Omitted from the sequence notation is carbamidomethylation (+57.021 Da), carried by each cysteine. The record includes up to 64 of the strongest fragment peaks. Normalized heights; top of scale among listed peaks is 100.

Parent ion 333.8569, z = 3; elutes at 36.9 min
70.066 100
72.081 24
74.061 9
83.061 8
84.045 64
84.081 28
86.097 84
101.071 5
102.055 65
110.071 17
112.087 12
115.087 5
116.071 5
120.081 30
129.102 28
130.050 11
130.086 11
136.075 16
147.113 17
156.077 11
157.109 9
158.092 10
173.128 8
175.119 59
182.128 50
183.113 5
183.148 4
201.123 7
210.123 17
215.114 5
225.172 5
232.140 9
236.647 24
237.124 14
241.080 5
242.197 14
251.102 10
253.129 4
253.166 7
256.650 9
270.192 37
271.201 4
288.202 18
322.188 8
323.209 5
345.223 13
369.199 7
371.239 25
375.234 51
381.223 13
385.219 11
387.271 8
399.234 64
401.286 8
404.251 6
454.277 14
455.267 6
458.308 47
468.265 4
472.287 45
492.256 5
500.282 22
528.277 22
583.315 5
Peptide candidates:
1. RLEEPSLR | 0.99
PTMs: none
Chemical formula: C42H74N14O14
Mass error: -2.0 ppm
Protein match: Dynamin-1-like protein (Dnm1l, Q8K1M6)
Location: 423-430
Precursor neutral mass: 998.549 Da
Peak labels:
175.119  y1
288.202  y2
375.234  y3
472.287  y4
236.647  y4++
270.192  b2
399.234  b3
528.277  b4
157.109  y1-H2O
158.092  y1-NH3
454.277  y4-H2O
583.315  y5-H2O
253.166  b2-NH3
381.223  b3-H2O
242.197  a2
371.239  a3
500.282  precursor++
173.128  int(SL-CO)
183.113  int(SL-H2O)
201.123  int(SL)
70.066  immonium P
84.045  immonium E-H2O
86.097  immonium L/I
102.055  immonium E
112.087  immonium R-NH3

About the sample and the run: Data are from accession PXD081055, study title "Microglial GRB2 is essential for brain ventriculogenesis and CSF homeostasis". This one is from Mus musculus. Conditions of this sample: material: whole brain; genotype: microglia-specific Grb2 knockout (Cx3cr1-Cre Grb2 fl/fl); health: hydrocephalus. Enzymatic digestion was performed using trypsin. Fragment spectra were generated by HCD and measured on Q Exactive Plus.